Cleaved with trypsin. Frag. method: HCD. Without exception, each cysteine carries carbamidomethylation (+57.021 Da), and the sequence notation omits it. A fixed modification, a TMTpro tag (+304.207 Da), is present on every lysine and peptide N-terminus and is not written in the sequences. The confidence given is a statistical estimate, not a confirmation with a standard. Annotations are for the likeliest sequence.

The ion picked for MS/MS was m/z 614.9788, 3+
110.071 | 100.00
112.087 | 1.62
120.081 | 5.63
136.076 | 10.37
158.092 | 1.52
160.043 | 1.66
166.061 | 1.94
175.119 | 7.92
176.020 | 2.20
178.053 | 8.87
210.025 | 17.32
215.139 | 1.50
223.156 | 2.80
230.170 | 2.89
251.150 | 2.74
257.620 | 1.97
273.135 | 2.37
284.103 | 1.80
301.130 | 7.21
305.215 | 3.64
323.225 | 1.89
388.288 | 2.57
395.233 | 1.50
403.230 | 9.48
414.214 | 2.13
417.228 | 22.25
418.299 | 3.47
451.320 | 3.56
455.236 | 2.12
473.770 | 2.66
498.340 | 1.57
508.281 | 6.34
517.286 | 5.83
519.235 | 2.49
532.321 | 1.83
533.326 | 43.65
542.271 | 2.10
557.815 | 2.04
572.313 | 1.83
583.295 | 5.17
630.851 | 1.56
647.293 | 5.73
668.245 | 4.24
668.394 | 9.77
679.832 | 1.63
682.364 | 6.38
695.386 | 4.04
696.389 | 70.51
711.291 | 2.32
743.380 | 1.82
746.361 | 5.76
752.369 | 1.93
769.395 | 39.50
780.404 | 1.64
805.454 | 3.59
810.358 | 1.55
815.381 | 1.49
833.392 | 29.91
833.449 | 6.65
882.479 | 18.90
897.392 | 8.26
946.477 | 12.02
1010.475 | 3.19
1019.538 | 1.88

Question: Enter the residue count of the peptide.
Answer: 12 residues long.

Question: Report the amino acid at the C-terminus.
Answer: Arginine, R.

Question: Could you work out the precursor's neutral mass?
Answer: Applying (m/z − 1.00728) × 3 yields 1841.915 Da.

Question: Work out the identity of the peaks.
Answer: y1 +R = 175.119 | y5 = 711.291 | y6 +V = 810.358 | y7 +S = 897.392 | y8 +I = 1010.475 | b1 +L = 418.299 | b2 +D = 533.326 | b3 +Y = 696.389 | b4 +H = 833.449 | b4 2+ = 417.228 | b5 2+ +I = 473.770 | b6 2+ +S = 517.286 | b8 2+ +VQ = 630.851 | y1-NH3 = 158.092 | y4-CH4SO = 519.235 | y6-CH4SO = 746.361 | y7-CH4SO = 833.392 | y8-CH4SO = 946.477 | y10-NH3 2+ = 647.293 | b6-H2O 2+ = 508.281 | b7-H2O 2+ = 557.815 | a3 = 668.394 | a4 = 805.454 | internal-HI-CO = 223.156 | internal-HI = 251.150 | internal-YH-CO = 273.135 | internal-YH = 301.130 | internal-YHI = 414.214 | immonium H = 110.071 | immonium R-NH3 = 112.087 | immonium Y = 136.076 | intact tag = 305.215

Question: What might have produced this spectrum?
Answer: LDYHISVQNM(+15.99)M(+15.99)R 99%

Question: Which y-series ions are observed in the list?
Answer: y1, y5, y6, y7 and y8.

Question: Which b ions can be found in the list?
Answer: b1, b2, b3, b4, b5, b6 and b8.